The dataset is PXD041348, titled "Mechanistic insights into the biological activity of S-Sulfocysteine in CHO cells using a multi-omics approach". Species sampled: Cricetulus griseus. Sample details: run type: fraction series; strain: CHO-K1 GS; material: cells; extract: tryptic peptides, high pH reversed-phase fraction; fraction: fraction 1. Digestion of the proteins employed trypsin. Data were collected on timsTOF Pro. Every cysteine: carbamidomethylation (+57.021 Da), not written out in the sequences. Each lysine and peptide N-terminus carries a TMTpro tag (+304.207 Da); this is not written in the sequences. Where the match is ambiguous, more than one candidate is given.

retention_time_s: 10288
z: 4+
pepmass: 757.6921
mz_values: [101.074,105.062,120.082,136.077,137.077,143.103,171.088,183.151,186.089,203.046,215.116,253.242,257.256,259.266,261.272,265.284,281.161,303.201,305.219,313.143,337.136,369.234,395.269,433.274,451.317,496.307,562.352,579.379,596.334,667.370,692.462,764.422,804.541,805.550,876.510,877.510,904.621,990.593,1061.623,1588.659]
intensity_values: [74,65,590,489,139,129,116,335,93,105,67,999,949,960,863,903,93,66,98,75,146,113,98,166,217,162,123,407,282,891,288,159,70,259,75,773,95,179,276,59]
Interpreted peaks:
451.317: y1
579.379: y2
692.462: y3
805.550: y4
904.621: y5
433.274: b1
596.334: b2
667.370: b3
764.422: b4
877.510: b5
990.593: b6
1061.623: b7
562.352: y2-NH3
186.089: internal-QG
120.082: immonium F
136.077: immonium Y
Possible sequences: {"QYAPLLAVFSSQGQSELVLLQK": 0.99}
Precursor mass error: +3.0 ppm | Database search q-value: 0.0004 | Precursor neutral mass: 3026.739 Da | Residues whose order the peaks leave open: V8-L17